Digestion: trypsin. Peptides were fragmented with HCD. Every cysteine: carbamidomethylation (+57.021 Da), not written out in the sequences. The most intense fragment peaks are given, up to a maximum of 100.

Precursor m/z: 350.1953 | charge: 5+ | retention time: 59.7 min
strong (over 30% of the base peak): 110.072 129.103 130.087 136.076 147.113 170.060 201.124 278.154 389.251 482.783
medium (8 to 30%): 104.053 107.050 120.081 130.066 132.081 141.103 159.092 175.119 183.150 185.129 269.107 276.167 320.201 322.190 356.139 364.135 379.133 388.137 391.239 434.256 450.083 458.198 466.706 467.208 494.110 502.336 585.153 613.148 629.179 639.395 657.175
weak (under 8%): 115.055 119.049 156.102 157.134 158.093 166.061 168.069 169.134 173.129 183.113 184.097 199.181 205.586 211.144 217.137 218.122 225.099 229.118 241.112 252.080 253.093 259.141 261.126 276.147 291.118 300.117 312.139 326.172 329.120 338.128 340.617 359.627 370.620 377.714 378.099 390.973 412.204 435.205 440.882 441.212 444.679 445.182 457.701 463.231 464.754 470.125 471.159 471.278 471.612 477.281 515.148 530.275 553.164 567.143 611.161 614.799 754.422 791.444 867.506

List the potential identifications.
WMHSLKPLDHLITR (99%)

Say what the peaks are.
104.053 M immonium, 110.072 H immonium, 158.093 y(1)-NH3, 159.092 W immonium, 175.119 y(1), 259.141 y(2)-NH3, 276.167 y(2), 300.117 b(2)-H2O, 320.201 y(5)²⁺, 322.190 y(8)³⁺, 326.172 internal PLD, 338.128 internal MHS-H2O, 356.139 internal MHS, 377.714 y(6)²⁺, 389.251 y(3), 434.256 y(7)²⁺, 463.231 internal PLDH, 477.281 y(12)³⁺, 482.783 y(8)²⁺, 502.336 y(4), 614.799 b(10)-NH3²⁺, 639.395 y(5), 754.422 y(6), 867.506 y(7)

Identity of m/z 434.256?
The signal at m/z 434.256 is annotated y(7)²⁺: the last 7 residues (LDHLITR), charge 2+.

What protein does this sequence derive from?
Sodium-dependent phosphate transport protein 2A (SLC34A1, Q06495), residues 582 to 595.

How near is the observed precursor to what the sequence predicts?
Computed m/z 350.1953, giving +0.1 ppm error.

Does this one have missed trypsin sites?
It has none.